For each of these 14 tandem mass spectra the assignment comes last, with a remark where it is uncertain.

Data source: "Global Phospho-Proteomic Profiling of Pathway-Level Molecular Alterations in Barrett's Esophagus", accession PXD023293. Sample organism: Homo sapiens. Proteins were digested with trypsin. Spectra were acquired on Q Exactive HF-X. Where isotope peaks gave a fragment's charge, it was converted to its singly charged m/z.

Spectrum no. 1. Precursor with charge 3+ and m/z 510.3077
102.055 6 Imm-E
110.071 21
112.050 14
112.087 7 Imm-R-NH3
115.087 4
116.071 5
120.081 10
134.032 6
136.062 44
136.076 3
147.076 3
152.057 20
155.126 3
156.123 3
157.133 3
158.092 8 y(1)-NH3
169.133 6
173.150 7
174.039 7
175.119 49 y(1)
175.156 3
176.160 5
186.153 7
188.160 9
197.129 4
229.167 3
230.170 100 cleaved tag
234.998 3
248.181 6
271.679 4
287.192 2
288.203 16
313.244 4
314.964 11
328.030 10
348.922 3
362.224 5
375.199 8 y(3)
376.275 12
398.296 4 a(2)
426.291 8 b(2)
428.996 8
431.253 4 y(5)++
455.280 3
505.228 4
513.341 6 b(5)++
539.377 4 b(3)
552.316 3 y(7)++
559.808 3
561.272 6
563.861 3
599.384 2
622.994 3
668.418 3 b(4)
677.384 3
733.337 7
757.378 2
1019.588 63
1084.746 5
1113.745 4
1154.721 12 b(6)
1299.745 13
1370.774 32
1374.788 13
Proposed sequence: [TMT6plex]-PVLEK[TMT6plex]EAER
How sure: 0.99
Modifications: a TMT 6/10/11-plex tag on the N-terminus and a TMT 6/10/11-plex tag on K5
Calculated mass: 1527.9026 Da
Mass error: -0.9 ppm
Protein match: Envoplakin (EVPL, Q92817)
Cleavage: one end was not made by the enzyme
Order not fixed by the main ion series: P1-V2, A7-E8

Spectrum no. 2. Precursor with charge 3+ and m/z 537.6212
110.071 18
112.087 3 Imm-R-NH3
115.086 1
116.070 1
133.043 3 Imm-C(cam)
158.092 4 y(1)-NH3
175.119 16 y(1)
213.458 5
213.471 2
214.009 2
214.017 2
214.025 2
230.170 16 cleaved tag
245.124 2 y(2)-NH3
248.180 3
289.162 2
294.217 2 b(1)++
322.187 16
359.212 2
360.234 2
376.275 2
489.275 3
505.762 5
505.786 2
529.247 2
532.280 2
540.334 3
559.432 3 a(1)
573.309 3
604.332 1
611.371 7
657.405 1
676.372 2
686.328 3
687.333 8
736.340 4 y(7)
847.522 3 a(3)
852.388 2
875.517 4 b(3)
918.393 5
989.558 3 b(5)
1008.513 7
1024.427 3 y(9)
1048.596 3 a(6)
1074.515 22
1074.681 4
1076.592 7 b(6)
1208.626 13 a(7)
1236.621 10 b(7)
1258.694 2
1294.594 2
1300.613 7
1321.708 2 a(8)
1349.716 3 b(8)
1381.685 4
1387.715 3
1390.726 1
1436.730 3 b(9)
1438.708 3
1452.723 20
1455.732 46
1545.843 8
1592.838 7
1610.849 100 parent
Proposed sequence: [TMT6plex]-K[TMT6plex]C[Carbamidomethyl]QGGSC[Carbamidomethyl]LSR
How sure: 0.85
Could also be: another sequence or form - 0.15
Modifications: a TMT 6/10/11-plex tag on the N-terminus, a TMT 6/10/11-plex tag on K1, carbamidomethylation on C2 and carbamidomethylation on C7
Calculated mass: 1609.8434 Da
Mass error: -1.0 ppm
Protein match: Calcium-activated chloride channel regulator 4 (CLCA4, Q14CN2)
Cleavage: one end was not made by the enzyme
Order not fixed by the main ion series: C2-Q3

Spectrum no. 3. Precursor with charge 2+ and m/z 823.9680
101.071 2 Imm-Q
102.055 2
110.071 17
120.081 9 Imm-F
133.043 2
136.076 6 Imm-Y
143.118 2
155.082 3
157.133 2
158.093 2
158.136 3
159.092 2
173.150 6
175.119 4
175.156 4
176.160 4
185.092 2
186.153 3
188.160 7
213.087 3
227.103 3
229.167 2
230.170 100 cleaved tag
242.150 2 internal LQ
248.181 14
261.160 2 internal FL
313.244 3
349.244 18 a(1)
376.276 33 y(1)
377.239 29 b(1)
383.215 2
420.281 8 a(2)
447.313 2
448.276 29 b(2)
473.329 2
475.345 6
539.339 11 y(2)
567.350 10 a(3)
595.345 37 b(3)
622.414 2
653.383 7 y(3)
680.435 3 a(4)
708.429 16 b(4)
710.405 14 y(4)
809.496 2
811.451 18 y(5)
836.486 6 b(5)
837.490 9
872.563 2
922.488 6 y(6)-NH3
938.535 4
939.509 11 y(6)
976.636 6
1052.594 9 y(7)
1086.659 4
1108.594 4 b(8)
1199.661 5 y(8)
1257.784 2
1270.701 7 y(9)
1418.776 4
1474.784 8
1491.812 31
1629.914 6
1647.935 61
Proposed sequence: [TMT6plex]-FAFLQTGNYK[TMT6plex]
How sure: 0.99
Modifications: a TMT 6/10/11-plex tag on the N-terminus and a TMT 6/10/11-plex tag on K10
Calculated mass: 1645.9234 Da
Mass error: -1.2 ppm
Protein match: Leucine-rich PPR motif-containing protein, mitochondrial (LRPPRC, P42704)
Cleavage: one end was not made by the enzyme
Order not fixed by the main ion series: none

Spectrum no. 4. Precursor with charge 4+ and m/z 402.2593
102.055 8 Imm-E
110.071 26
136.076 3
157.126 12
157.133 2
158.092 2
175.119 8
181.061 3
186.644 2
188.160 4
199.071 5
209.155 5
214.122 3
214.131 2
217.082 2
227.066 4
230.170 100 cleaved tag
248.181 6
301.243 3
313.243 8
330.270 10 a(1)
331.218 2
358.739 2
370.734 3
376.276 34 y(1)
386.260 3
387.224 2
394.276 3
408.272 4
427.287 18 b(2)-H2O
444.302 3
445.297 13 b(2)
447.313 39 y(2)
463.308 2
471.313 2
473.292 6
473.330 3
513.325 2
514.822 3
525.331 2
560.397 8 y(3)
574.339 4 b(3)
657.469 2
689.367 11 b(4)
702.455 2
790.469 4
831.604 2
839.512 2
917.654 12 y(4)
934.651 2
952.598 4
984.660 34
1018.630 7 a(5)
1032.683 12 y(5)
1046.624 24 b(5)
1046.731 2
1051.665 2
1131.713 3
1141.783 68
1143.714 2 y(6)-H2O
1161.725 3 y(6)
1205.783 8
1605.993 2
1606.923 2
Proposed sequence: K[TMT6plex]SEDK[TMT6plex]LAK[TMT6plex]
How sure: 0.80
Could also be: [TMT6plex]-KSEDK[TMT6plex]LAK[TMT6plex] - 0.15
Localization is not certain.
Protein match: COP9 signalosome complex subunit 5 (COPS5, Q92905)

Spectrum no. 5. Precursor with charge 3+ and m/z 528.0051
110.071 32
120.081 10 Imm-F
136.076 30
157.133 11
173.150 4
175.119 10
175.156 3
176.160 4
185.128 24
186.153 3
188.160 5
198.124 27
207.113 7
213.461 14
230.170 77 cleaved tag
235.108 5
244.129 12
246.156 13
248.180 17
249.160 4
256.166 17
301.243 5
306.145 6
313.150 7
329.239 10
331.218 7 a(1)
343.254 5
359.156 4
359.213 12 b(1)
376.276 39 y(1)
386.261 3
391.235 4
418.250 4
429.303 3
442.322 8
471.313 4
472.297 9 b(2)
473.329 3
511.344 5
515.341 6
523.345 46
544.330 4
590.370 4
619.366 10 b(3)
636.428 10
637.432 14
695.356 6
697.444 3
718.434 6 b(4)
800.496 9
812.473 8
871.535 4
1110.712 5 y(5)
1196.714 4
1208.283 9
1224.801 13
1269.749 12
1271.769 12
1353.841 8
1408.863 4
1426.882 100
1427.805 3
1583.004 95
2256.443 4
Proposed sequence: [TMT6plex]-ELFVMK[TMT6plex]K[TMT6plex]
How sure: 0.65
Could also be: another sequence or form - 0.35

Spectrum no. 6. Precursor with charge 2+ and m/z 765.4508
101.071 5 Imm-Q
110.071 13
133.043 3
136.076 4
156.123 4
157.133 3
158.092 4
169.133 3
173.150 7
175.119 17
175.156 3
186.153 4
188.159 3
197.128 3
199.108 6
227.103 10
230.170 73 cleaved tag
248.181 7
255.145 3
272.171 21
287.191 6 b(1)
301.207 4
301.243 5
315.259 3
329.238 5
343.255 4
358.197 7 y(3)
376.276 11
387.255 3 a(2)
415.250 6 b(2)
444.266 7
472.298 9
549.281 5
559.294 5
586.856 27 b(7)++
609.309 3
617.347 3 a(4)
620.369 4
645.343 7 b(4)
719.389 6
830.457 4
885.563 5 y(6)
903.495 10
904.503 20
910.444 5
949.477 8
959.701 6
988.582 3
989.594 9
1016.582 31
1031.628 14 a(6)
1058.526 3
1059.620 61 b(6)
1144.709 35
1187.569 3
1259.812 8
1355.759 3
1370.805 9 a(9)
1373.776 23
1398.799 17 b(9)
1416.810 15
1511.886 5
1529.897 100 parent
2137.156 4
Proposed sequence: [TMT6plex]-GQTEGK[TMT6plex]IPEL
How sure: 0.98
Modifications: a TMT 6/10/11-plex tag on the N-terminus and a TMT 6/10/11-plex tag on K6
Calculated mass: 1528.8867 Da
Mass error: +0.3 ppm
Protein match: Leukocyte elastase inhibitor (SERPINB1, P30740)
Cleavage: one end was not made by the enzyme
Order not fixed by the main ion series: T3-E4, G5-K6, P8-E9

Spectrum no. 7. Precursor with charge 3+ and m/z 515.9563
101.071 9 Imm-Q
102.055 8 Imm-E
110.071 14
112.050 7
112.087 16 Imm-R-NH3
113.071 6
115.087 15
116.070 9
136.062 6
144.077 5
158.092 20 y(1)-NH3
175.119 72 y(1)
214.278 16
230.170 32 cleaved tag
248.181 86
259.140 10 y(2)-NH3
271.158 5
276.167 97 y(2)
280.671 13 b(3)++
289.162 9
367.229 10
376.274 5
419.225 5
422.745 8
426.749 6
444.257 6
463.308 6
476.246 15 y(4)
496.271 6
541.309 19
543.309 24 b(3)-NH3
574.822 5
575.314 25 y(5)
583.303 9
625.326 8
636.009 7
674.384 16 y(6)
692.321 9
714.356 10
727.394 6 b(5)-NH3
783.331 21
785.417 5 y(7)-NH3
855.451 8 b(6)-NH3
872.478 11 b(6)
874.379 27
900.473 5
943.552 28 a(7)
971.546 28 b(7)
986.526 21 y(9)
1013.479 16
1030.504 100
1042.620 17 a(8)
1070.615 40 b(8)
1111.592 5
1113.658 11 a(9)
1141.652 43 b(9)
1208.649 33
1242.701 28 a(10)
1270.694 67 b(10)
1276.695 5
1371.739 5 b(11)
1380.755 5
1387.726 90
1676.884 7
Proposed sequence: [TMT6plex]-SSRPSQVVAETR
How sure: 0.99
Modifications: a TMT 6/10/11-plex tag on the N-terminus
Calculated mass: 1544.8474 Da
Mass error: -0.2 ppm
Protein match: Elongation factor 2 (EEF2, P13639)
Cleavage: one end was not made by the enzyme
Order not fixed by the main ion series: S1-R3, P4-Q6

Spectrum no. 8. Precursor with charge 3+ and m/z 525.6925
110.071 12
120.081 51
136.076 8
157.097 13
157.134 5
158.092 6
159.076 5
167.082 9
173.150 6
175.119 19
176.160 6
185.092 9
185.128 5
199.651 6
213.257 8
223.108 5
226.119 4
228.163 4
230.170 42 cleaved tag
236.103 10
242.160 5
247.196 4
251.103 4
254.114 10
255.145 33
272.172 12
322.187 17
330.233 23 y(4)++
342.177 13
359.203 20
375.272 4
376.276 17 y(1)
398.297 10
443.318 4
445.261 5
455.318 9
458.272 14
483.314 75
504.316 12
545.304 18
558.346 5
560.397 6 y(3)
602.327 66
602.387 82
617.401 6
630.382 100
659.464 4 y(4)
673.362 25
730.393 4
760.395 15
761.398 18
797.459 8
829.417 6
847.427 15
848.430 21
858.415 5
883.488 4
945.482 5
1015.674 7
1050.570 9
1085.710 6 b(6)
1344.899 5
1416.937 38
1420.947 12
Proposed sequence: [TMT6plex]-TQK[TMT6plex]VVAIK[TMT6plex] at M+1
How sure: 0.40
Could also be: another sequence or form - 0.60

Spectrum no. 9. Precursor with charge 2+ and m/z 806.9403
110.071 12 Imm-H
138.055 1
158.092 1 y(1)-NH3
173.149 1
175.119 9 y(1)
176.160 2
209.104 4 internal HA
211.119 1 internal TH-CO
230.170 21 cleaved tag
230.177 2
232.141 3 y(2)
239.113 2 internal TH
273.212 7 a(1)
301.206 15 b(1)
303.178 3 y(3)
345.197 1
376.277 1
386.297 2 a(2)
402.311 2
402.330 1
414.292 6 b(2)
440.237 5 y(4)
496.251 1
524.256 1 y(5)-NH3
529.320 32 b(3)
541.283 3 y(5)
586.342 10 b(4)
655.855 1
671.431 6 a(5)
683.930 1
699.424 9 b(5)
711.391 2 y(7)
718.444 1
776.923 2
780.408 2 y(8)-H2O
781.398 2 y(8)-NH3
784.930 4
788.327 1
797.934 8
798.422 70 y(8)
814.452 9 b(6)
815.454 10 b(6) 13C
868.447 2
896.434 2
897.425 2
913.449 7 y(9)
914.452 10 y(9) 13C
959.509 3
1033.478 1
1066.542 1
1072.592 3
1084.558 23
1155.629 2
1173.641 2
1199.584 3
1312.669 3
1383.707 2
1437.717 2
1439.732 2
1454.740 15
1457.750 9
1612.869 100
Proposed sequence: [TMT6plex]-ALDGIN[Deamidated]SGITHAGR at M+1
How sure: 0.90
Modifications: a TMT 6/10/11-plex tag on the N-terminus and deamidation on N6
Calculated mass: 1610.8579 Da
Protein match: Suprabasin (SBSN, Q6UWP8)
Order not fixed by the main ion series: G8-I9

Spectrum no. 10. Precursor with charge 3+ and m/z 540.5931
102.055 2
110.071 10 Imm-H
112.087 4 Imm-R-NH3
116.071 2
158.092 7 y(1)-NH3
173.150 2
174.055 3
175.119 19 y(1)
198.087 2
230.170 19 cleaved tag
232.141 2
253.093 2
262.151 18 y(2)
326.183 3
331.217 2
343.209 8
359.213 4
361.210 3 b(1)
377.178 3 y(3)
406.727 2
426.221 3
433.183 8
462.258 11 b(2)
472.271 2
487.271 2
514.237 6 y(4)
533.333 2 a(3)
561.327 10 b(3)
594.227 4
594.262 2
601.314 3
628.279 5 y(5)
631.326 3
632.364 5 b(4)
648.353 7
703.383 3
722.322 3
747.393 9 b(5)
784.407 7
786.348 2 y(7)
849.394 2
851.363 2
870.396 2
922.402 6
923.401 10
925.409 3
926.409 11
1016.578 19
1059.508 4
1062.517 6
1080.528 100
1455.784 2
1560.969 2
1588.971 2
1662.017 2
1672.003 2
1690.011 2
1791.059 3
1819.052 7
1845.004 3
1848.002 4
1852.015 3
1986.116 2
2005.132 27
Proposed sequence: [TMT6plex]-MTVADSGTNHDSR
How sure: 0.99
Modifications: a TMT 6/10/11-plex tag on the N-terminus
Calculated mass: 1618.7572 Da
Mass error: +0.2 ppm
Protein match: Periplakin (PPL, O60437)
Cleavage: one end was not made by the enzyme
Order not fixed by the main ion series: G7-T8

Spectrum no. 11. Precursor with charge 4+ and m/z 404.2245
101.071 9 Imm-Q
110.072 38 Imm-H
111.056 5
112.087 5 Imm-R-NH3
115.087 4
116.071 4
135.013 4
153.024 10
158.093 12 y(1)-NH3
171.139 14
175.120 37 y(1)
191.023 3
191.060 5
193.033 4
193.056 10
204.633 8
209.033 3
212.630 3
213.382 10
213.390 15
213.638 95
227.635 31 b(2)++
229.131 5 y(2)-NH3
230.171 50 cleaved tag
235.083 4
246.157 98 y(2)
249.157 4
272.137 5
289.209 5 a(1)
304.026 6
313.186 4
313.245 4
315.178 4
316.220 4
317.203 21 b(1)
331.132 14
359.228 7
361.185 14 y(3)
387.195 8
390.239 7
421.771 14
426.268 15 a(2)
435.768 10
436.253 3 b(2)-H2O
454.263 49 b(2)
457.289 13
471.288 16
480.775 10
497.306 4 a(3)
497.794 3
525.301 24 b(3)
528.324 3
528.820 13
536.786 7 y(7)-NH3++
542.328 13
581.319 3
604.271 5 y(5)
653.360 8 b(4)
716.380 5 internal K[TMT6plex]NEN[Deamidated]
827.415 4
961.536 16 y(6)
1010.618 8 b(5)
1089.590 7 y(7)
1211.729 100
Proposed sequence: [TMT6plex]-SHAQK[TMT6plex]NEN[Deamidated]AR
How sure: 0.99
Modifications: a TMT 6/10/11-plex tag on the N-terminus, a TMT 6/10/11-plex tag on K5 and deamidation on N8
Calculated mass: 1612.8687 Da
Mass error: +0.1 ppm
Protein match: Myosin-9 (MYH9, P35579)
Order not fixed by the main ion series: N6-E7

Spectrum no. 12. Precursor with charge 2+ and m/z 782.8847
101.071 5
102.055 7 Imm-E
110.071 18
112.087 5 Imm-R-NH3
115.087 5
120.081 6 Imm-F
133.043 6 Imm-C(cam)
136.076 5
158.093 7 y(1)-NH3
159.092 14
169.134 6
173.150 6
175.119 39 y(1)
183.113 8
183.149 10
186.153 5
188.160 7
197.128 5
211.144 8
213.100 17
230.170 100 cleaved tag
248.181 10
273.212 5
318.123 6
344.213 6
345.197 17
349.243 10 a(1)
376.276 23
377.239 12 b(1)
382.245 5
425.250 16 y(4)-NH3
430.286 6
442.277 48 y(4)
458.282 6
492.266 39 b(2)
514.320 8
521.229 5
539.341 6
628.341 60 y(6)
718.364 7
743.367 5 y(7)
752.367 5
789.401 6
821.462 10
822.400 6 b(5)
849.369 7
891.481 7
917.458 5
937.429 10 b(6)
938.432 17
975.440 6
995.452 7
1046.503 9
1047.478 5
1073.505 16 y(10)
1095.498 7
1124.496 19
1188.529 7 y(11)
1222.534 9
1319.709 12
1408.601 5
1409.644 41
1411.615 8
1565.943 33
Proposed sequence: [TMT6plex]-FDVC[Carbamidomethyl]ADGEPLGR
How sure: 0.99
Modifications: a TMT 6/10/11-plex tag on the N-terminus and carbamidomethylation on C4
Calculated mass: 1563.7554 Da
Mass error: -0.4 ppm
Protein match: E3 SUMO-protein ligase RanBP2 (RANBP2, P49792)
Cleavage: one end was not made by the enzyme
Order not fixed by the main ion series: V3-A5, G7-E8, P9-G11

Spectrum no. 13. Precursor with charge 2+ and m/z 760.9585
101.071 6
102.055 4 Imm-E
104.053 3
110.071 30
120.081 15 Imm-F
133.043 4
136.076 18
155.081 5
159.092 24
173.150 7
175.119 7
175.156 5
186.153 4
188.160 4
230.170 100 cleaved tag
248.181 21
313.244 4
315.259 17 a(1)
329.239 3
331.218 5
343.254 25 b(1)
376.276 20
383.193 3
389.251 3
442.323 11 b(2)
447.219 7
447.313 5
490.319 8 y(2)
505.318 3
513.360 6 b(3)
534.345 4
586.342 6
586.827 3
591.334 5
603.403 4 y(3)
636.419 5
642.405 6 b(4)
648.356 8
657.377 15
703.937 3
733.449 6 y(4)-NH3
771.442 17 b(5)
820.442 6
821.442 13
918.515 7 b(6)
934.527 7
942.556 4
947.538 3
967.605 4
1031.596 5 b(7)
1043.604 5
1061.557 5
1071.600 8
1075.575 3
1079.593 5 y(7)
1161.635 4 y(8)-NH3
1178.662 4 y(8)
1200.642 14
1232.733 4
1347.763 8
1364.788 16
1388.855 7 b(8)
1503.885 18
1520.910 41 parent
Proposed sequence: [TMT6plex]-IVAEEFLK[TMT6plex]N
How sure: 0.99
Modifications: a TMT 6/10/11-plex tag on the N-terminus and a TMT 6/10/11-plex tag on K8
Calculated mass: 1519.9016 Da
Mass error: +0.6 ppm
Protein match: Actin-related protein 2/3 complex subunit 4 (ARPC4, P59998)
Cleavage: one end was not made by the enzyme
Order not fixed by the main ion series: none

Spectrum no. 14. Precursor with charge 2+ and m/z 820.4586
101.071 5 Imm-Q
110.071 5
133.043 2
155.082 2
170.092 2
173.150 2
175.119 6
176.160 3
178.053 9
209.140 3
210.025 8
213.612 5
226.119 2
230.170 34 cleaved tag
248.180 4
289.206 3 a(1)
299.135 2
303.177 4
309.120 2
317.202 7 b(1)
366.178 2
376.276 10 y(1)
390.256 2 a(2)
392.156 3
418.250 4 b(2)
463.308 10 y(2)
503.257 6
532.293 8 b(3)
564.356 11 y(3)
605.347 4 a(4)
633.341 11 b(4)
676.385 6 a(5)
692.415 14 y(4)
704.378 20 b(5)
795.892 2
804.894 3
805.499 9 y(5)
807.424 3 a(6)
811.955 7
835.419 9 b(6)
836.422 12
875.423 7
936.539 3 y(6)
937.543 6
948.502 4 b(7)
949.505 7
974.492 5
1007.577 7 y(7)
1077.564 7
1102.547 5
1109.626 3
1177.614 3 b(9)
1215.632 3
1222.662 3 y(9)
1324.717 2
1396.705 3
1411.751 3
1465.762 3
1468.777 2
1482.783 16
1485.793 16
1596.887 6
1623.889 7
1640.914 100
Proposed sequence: [TMT6plex]-STNTAMIQTSK[TMT6plex]
How sure: 0.99
Modifications: a TMT 6/10/11-plex tag on the N-terminus and a TMT 6/10/11-plex tag on K11
Calculated mass: 1638.9017 Da
Mass error: +0.6 ppm
Protein match: Keratin, type I cytoskeletal 13 (KRT13, P13646)
Cleavage: one end was not made by the enzyme
Order not fixed by the main ion series: none